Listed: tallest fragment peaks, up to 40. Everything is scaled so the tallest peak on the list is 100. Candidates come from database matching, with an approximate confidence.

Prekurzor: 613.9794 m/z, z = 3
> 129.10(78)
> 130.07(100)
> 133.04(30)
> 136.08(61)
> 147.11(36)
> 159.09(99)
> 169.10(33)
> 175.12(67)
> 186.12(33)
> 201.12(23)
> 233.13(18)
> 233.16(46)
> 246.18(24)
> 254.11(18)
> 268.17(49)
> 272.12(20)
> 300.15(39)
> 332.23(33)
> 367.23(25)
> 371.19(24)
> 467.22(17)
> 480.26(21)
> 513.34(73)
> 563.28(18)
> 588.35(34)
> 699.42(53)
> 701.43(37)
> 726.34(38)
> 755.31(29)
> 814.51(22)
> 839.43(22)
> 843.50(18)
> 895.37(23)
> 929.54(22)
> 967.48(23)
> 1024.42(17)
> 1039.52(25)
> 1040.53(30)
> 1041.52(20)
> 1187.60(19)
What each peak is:
mz,ion
147.11,y1+
246.18,y2+
513.34,y5+
699.42,y6+
480.26,b5+
755.31,b7+
129.10,y1-H2O+
268.17,int(PAV)
367.23,int(PAVV)
133.04,imm(C(cam))
159.09,imm(W)
Shortlist:
1. ATGHLC[Carbamidomethyl]DWTVWPAVVK	90%
Molecular formula: C85H126N22O22S; Monoisotopic mass: 1838.9138 Da; Mass error: +1.4 ppm; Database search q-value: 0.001; Protein's organism: Dreissena polymorpha

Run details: Species sampled: Dreissena polymorpha. Peptides were generated by digestion with trypsin. The peptides were measured on Q Exactive.